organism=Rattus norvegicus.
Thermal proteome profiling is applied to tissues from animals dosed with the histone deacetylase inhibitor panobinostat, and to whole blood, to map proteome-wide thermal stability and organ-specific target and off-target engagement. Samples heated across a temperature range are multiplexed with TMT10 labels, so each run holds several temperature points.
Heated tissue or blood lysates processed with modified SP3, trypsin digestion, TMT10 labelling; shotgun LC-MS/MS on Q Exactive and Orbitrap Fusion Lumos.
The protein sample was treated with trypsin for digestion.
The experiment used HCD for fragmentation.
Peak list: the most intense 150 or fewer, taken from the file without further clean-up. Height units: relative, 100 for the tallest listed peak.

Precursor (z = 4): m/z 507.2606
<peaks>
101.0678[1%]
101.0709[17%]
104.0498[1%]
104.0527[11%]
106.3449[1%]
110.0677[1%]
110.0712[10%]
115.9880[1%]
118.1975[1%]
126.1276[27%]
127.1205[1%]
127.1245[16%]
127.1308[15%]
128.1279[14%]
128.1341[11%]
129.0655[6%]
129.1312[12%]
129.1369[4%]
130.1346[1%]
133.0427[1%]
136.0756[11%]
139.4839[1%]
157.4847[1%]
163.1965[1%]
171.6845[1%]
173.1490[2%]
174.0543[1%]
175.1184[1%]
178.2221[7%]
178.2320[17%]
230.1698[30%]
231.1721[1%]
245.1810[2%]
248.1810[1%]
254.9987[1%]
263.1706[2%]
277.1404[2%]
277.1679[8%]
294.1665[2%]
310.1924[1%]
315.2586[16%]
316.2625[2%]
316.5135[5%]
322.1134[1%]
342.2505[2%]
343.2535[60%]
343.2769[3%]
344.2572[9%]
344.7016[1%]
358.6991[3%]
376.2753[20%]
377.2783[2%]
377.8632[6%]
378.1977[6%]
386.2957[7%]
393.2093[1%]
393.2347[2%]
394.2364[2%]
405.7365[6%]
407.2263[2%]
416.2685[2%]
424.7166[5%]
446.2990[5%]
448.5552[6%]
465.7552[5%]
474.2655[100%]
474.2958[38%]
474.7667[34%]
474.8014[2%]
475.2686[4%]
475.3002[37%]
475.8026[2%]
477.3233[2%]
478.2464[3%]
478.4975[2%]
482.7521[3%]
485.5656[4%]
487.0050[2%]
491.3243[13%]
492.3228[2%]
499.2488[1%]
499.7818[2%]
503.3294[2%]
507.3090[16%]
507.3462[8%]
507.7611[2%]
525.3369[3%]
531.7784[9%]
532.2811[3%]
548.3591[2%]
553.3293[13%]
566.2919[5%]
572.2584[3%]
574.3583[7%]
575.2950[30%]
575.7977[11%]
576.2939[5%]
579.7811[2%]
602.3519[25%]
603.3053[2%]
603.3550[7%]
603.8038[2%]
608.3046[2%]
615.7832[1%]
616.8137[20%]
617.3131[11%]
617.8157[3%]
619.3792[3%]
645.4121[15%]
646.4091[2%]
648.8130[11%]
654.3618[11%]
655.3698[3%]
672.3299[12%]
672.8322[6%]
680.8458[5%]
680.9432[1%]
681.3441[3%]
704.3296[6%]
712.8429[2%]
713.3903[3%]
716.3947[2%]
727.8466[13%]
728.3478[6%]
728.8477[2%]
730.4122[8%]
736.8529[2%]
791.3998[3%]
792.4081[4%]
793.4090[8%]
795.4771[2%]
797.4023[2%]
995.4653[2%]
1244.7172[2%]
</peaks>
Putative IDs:
* (tmt)-IMQQM(ox)SDHRYDK(tmt) | 99%
Molecular formula: C80[13C]8H142N22[15N]2O26S2; Precursor mass error: -2.2 ppm; Share of listed intensity explained: 68%; Source protein: N(G),N(G)-dimethylarginine dimethylaminohydrolase 1 (Ddah1, O08557); Observed mass: 2025.013 Da; Order taken from the database: Y10-D11
Fragment matches: y(1) 376.2753; y(3) 654.3618; y(4)++ 405.7365; y(5)++ 474.2655; y(5)+++ 316.5135; y(6)++ 531.7784; y(7)++ 575.2950; y(8)++ 648.8130; y(9)++ 712.8429; b(1) 343.2535; b(2) 474.2958; b(3) 602.3519; b(4) 730.4122; y(5)-NH3++ 465.7552; y(7)-H2O++ 566.2919; y(8)-CH4SO++ 616.8137; y(9)-CH4SO++ 680.8458; y(9)-NH3++ 704.3296; b(4)-NH3 713.3903; a(1) 315.2586; a(2) 446.2990; a(3) 574.3583; int HR 294.1665; int DHRY 572.2584; Q immonium 101.0709; M immonium 104.0527; H immonium 110.0712; Y immonium 136.0756; cleaved tag 230.1698; tag reporter 126.1276; tag reporter 127.1205; tag reporter 127.1245; tag reporter 127.1308; tag reporter 128.1279; tag reporter 128.1341; tag reporter 129.1312; tag reporter 129.1369; tag reporter 130.1346; cleaved tag M+1 231.1721; a(1) M+1 316.2625; b(1) M+1 344.2572; y(1) M+1 377.2783; y(5)++ M+1 474.7667; y(5)++ M+2 475.2686; y(6)++ M+1 532.2811; y(7)++ M+1 575.7977; y(7)++ M+2 576.2939; b(3) M+1 603.3550; y(8)-CH4SO++ M+1 617.3131; y(8)-CH4SO++ M+2 617.8157; y(3) M+1 655.3698; y(9)-CH4SO++ M+1 681.3441